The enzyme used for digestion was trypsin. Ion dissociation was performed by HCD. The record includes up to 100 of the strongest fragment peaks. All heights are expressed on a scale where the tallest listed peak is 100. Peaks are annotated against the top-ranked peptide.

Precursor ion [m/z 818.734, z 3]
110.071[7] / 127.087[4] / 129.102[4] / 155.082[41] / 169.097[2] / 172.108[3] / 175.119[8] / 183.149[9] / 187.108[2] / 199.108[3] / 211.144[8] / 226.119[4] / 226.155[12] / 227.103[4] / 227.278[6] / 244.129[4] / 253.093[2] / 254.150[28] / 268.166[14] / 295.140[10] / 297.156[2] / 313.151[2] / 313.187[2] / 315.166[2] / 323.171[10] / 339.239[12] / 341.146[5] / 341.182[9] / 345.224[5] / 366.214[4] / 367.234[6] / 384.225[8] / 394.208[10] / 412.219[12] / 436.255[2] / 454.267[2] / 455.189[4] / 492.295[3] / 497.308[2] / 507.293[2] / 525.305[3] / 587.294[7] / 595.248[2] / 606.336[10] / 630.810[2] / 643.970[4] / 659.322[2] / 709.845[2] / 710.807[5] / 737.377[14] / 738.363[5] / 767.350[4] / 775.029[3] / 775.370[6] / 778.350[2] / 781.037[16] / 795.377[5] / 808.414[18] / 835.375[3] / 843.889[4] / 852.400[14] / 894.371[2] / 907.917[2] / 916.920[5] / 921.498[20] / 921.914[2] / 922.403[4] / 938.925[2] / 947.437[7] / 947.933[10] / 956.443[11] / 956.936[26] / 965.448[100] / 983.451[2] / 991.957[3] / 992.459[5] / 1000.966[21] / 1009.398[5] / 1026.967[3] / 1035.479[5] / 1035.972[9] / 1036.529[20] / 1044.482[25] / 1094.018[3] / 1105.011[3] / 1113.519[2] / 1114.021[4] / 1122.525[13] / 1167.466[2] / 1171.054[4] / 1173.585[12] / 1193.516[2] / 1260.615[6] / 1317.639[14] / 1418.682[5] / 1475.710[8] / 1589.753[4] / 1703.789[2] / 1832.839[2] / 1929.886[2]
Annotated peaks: 965.448 is y18^2; 155.082 is internal-PG; 254.150 is internal-PGV; 956.936 is y18-NH3^2; 1044.482 is y20^2; 1000.966 is y19^2; 1036.529 is y9; 921.498 is y8; 808.414 is y7; 781.037 is y23^3; 268.166 is b3; 1317.639 is y12; 737.377 is y6; 852.400 is y16^2; 1122.525 is y22^2; 339.239 is a4; 412.219 is internal-PGVSA; 1173.585 is y10; 956.443 is y18-H2O^2; 606.336 is y5; 1035.972 is y20-NH3^2; 183.149 is a2; 341.182 is internal-PGVS; 1475.710 is y14; 175.119 is y1; 211.144 is b2; 110.071 is imm H; 587.294 is y10^2; 367.234 is b4; 1260.615 is y11; 345.224 is y3; 795.377 is y15^2; 1035.479 is y20-H2O^2; 992.459 is y19-NH3^2; 916.920 is y17^2; 341.146 is internal-PEN; 738.363 is y14^2; 227.103 is internal-PE; 843.889 is y16-NH3^2; 1171.054 is y23^2; 1114.021 is y22-NH3^2; 127.087 is internal-PG-CO; 226.119 is internal-GVS-H2O; 767.350 is b16^2; 1589.753 is y15; 455.189 is internal-PENN; 244.129 is internal-GVS; 492.295 is y4; 525.305 is b6; 199.108 is internal-PE-CO; 1094.018 is y21^2; 991.957 is y19-H2O^2; 659.322 is y12^2; 497.308 is a6; 1929.886 is y18; 1113.519 is y22-H2O^2; 1703.789 is y16; 315.166 is internal-GVSA; 454.267 is b5; 907.917 is y17-H2O^2; 507.293 is b6-H2O; 630.810 is y11^2; 436.255 is b5-H2O; 169.097 is internal-AP; 253.093 is internal-HD; 187.108 is internal-VS; 1832.839 is y17
Top candidate: IPGVSAPENNGTGSHDLAMNFGIR (very high)
Modified residues: none | Backbone bonds with an ion: 21 of 23 | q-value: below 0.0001 | Order not shown by the fragments: G11-T12, G22-I23